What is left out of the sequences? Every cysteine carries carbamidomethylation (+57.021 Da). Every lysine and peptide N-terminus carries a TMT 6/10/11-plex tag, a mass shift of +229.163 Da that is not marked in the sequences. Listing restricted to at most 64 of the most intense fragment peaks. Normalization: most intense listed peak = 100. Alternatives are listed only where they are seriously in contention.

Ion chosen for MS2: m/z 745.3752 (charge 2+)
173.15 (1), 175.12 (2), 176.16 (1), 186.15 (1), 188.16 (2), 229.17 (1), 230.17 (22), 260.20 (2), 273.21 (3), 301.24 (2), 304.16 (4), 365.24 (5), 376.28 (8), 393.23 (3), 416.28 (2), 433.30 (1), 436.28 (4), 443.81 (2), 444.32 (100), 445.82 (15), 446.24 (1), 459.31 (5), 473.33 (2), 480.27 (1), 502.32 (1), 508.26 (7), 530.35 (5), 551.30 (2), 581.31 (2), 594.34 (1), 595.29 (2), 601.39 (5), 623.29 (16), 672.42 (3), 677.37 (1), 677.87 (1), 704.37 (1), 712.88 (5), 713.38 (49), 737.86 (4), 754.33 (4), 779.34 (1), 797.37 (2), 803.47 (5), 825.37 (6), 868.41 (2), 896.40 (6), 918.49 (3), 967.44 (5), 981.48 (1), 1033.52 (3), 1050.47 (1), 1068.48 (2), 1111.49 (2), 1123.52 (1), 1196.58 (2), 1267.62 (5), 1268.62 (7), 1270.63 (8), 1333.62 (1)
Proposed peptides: {"YDDMAAAM(+15.99)K": "secure, 99%"}
Elemental formula: C58[13C]8H106N12[15N]2O20S2
Bonds covered: 8 of 8
Marked peaks: 230.17 is cleaved tag, 365.24 is a1, 376.28 is y1, 393.23 is b1, 459.31 is y2-CH4SO, 480.27 is a2, 508.26 is b2, 530.35 is y3-CH4SO, 594.34 is y3, 595.29 is a3, 601.39 is y4-CH4SO, 623.29 is b3, 672.42 is y5-CH4SO, 713.38 is p-CH4SO²⁺, 754.33 is b4, 797.37 is a5, 803.47 is y6-CH4SO, 825.37 is b5, 868.41 is a6, 896.40 is b6, 918.49 is y7-CH4SO, 967.44 is b7, 1033.52 is y8-CH4SO

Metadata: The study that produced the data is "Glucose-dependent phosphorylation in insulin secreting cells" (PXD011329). Species of origin: Rattus norvegicus. Recorded for this sample: strain: INS-1E; material: cell lysate; medium: Krebs-Ringer bicarbonate HEPES buffer; multiplexed conditions: high glucose 16.7 mM and low glucose 2.5 mM at 5, 30 and 60 min. enzyme=trypsin. These spectra were measured on LTQ Orbitrap Elite.